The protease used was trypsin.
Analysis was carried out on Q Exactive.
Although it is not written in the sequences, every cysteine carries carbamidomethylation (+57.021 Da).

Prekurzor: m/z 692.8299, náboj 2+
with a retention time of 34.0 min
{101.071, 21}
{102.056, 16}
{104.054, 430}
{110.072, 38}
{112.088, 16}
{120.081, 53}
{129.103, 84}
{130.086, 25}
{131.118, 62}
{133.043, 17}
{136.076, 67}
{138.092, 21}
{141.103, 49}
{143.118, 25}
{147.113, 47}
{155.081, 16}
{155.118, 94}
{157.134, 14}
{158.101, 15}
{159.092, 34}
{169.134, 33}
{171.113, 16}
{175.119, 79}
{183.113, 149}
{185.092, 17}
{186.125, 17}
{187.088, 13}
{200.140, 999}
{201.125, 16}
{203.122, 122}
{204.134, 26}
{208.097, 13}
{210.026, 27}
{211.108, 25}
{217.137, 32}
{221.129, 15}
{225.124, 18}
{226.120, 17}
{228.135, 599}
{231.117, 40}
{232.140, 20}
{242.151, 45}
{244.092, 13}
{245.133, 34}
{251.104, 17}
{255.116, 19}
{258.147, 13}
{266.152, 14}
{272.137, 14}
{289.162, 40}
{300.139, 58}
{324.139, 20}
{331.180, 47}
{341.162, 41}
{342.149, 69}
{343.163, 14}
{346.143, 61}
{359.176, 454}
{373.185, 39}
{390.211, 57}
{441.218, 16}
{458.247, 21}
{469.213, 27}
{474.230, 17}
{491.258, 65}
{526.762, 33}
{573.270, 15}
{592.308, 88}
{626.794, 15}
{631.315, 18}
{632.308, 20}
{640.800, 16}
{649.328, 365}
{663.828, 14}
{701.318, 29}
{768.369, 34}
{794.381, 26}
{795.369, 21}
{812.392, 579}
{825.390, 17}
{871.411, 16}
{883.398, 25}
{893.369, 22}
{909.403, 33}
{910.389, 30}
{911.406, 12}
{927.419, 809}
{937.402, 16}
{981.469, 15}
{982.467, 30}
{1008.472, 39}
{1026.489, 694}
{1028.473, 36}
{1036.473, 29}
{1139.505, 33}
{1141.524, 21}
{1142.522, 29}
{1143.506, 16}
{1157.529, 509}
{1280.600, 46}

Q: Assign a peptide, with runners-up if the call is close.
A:
1. NLMVDYGTTTGGR: very strong, 99%

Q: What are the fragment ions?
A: 175.119 = y1; 232.140 = y2; 289.162 = y3; 390.211 = y4; 491.258 = y5; 592.308 = y6; 649.328 = y7; 812.392 = y8; 927.419 = y9; 1026.489 = y10; 1157.529 = y11; 228.135 = b2; 359.176 = b3; 458.247 = b4; 573.270 = b5; 272.137 = y3-NH3; 373.185 = y4-NH3; 474.230 = y5-NH3; 631.315 = y7-H2O; 632.308 = y7-NH3; 794.381 = y8-H2O; 795.369 = y8-NH3; 909.403 = y9-H2O; 910.389 = y9-NH3; 1008.472 = y10-H2O; 211.108 = b2-NH3; 341.162 = b3-H2O; 342.149 = b3-NH3; 441.218 = b4-NH3; 200.140 = a2; 331.180 = a3; 203.122 = int MV-CO; 217.137 = int LM-CO; 231.117 = int MV; 245.133 = int LM; 346.143 = int MVD; 104.054 = immonium M; 112.088 = immonium R-NH3; 136.076 = immonium Y

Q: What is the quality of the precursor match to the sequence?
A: That is an error of 0.0 ppm, since the calculated m/z is 692.8299.

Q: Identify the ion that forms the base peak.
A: The ion a2 accounts for m/z 200.140: the first 2 residues (NL), charge 1+, minus CO.

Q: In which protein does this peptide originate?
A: Synaptobrevin homolog YKT6 (FUG_LOCUS237217, A0A2H3GZ22, Gibberella zeae), residues 134 to 146.